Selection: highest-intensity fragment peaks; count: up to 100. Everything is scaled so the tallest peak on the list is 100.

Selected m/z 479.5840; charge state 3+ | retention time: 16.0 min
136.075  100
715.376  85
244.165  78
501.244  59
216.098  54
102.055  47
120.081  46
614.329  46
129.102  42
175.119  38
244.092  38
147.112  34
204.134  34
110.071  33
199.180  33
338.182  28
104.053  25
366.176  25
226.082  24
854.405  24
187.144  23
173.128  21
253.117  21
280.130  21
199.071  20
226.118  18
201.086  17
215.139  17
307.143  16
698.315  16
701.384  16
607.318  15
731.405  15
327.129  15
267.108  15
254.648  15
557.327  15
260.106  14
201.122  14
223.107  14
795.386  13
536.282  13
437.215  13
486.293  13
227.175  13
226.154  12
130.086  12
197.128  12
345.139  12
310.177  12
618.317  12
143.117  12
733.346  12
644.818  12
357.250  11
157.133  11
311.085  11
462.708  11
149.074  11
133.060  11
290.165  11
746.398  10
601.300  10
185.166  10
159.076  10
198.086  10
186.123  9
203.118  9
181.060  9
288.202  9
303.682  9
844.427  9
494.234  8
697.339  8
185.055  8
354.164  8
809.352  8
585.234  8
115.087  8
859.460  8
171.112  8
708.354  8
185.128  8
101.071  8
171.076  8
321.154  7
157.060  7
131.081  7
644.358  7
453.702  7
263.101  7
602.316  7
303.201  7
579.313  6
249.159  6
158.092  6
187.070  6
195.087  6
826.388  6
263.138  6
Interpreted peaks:
147.112: y1
244.165: y2
357.250: y3
486.293: y4
557.327: y5
644.358: y6
701.384: y7
437.215: b4
536.282: b5
607.318: b6
129.102: y1-H2O
130.086: y1-NH3
226.154: y2-H2O
215.139: a2
102.055: imm. E
110.071: imm. H
Sequences that fit:
#1 LEHGVAEGSAEIPK (99%)
Mods: none | Chemical formula: C62H101N17O22 | Calculated monoisotopic mass: 1435.7307 Da | Error: -0.4 ppm | Bonds covered: 10 of 13 | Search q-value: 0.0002 | Neutral mass: 1435.730 Da | Residues the ladder does not order: L1-G4

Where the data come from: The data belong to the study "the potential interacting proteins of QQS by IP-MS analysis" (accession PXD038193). Origin (species): Arabidopsis thaliana. Recorded for this sample: material: anthers; time: flower stage 12-15; genotype: wild type; extract: anti-FLAG immunoprecipitation. The proteins had been digested by trypsin. For these measurements the instrument was LTQ and fragmentation was done by HCD.